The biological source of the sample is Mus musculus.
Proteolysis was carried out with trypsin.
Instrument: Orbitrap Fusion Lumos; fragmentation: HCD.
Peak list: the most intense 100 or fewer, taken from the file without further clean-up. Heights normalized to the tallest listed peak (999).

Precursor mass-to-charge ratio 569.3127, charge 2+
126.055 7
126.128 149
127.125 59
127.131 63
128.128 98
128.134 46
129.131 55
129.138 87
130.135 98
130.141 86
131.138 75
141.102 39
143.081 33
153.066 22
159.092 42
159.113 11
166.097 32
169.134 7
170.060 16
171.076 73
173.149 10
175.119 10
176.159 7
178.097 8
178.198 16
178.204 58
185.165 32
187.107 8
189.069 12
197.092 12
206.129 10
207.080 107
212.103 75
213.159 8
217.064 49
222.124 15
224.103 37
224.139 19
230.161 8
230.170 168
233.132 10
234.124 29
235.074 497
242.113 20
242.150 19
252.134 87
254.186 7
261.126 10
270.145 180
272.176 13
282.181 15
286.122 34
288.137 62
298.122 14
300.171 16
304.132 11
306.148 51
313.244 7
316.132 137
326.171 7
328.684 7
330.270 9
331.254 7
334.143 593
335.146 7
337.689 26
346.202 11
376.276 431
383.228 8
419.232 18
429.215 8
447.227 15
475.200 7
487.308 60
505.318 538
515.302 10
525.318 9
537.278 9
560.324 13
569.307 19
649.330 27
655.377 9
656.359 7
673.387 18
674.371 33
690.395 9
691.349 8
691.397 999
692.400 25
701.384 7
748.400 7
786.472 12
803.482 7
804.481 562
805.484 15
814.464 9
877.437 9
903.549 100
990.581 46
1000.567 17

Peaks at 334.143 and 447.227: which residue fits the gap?
Delta = 113.084; match: leucine or isoleucine (L/I) (residue mass 113.084).

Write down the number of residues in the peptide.
It has 7 residues.

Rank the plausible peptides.
M[Oxidation]SVIWEK[TMT6plex]
Reliability: confident, 99%

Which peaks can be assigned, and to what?
376.276 is y1, 505.318 is y2, 691.397 is y3, 804.481 is y4, 903.549 is y5, 990.581 is y6, 235.074 is b2, 334.143 is b3, 447.227 is b4, 487.308 is y2-H2O, 673.387 is y3-H2O, 674.371 is y3-NH3, 786.472 is y4-H2O, 171.076 is b2-CH4SO, 217.064 is b2-H2O, 270.145 is b3-CH4SO, 316.132 is b3-H2O, 383.228 is b4-CH4SO, 429.215 is b4-H2O, 569.307 is b5-CH4SO, 207.080 is a2, 306.148 is a3, 419.232 is a4, 159.113 is internal-SV-CO, 185.165 is internal-VI-CO, 187.107 is internal-SV, 213.159 is internal-VI, 272.176 is internal-IW-CO, 300.171 is internal-IW, 159.092 is imm. W, 230.170 is tag ion, 126.128 is reporter, 127.125 is reporter, 127.131 is reporter, 128.128 is reporter, 128.134 is reporter, 129.131 is reporter, 129.138 is reporter, 130.135 is reporter, 130.141 is reporter, 131.138 is reporter, 335.146 is b3+i, 692.400 is y3+i, 805.484 is y4+i

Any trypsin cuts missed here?
Zero.